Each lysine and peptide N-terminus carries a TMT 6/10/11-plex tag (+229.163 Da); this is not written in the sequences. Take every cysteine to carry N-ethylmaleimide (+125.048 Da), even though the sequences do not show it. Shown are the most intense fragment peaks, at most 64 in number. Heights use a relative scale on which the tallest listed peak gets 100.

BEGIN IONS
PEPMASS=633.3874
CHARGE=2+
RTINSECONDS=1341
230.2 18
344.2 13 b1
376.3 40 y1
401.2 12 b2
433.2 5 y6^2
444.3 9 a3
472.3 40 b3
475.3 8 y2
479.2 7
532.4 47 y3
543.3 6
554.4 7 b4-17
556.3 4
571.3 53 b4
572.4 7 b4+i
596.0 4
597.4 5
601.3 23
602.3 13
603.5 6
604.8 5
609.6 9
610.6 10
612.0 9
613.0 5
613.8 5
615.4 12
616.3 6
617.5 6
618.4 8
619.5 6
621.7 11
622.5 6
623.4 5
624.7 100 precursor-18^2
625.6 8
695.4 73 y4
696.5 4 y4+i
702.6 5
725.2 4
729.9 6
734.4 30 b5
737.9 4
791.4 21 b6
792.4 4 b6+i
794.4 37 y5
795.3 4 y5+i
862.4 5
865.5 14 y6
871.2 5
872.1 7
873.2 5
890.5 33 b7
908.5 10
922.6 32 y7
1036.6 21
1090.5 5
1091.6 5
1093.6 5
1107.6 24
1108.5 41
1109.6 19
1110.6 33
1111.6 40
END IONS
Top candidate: NGAVYGVK (very high)
Mods: only the fixed ones
Calculated mass: 1264.7545 Da
Precursor mass error: +4.5 ppm
Bonds covered: 7 of 7
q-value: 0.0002
Protein match: Peroxisomal membrane protein 4 (Pxmp4, Q9JJW0)
Protein positions: 35-42
Protein's organism: Mus musculus
Measured neutral mass: 1264.760 Da
Order taken from the database: none

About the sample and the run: Sample: Mus musculus. Enzyme: trypsin. Mass spectrometer LTQ Orbitrap Velos, fragmentation CID. The fragment scans are low resolution (about ±0.5 m/z).